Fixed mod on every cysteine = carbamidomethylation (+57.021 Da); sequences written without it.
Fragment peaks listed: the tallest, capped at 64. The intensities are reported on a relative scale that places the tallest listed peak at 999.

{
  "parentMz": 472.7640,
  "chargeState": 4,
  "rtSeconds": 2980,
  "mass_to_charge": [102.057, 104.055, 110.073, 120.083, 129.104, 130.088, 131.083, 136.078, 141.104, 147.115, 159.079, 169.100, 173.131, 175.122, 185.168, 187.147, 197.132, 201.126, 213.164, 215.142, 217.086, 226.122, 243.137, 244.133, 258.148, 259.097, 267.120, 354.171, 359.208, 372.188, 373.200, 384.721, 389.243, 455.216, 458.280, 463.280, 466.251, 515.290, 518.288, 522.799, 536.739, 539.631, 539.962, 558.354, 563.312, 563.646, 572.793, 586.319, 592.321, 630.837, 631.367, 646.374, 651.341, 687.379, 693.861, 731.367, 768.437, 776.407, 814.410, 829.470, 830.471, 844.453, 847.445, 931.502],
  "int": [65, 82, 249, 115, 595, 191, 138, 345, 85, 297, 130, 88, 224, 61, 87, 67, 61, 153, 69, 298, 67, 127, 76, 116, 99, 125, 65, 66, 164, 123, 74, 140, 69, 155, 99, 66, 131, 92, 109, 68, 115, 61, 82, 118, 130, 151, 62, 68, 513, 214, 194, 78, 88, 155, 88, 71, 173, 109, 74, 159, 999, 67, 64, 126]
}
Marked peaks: 147.115 [y1 +K] | 389.243 [y3 +LE] | 518.288 [y4 +E] | 768.437 [y6 +HI] | 384.721 [y6(2+)] | 931.502 [y7 +Y] | 466.251 [y7(2+)] | 522.799 [y8(2+) +I] | 630.837 [y10(2+) +SE] | 687.379 [y11(2+) +I] | 539.631 [y13(3+) +DK] | 563.312 [y14(3+) +A] | 592.321 [y15(3+) +S] | 201.126 [b2 +LS] | 515.290 [b5 +ADK] | 258.148 [b5(2+)] | 844.453 [b8 +ISE] | 129.104 [y1-H2O] | 130.088 [y1-NH3] | 173.131 [a2] | 131.083 [SA-CO internal] | 159.079 [SA internal] | 215.142 [EI-CO internal] | 217.086 [SE internal] | 243.137 [EI internal] | 244.133 [DK internal] | 102.057 [immonium E] | 110.073 [immonium H] | 136.078 [immonium Y] | 539.962 [y13(3+)+i] | 563.646 [y14(3+)+i]
Best candidate: LSADKISEIYHIELEK [99%]
Modified residues: none
Theoretical neutral mass: 1886.9989 Da
Error: +14.8 ppm
Share of listed intensity explained: 57%
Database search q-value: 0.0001
Protein match: Putative transcriptional regulator (MarR family) (BTBSAS_280001, A0A1D2LNV3)
Measured neutral mass: 1887.027 Da
Order not fixed by the main ion series: D4-K5, S7-E8, H11-I12, L14-E15

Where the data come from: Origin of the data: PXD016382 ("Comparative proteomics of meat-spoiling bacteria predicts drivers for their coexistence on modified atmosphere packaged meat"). For digestion, trypsin was used. Mass spectrometer Q Exactive HF-X, fragmentation HCD.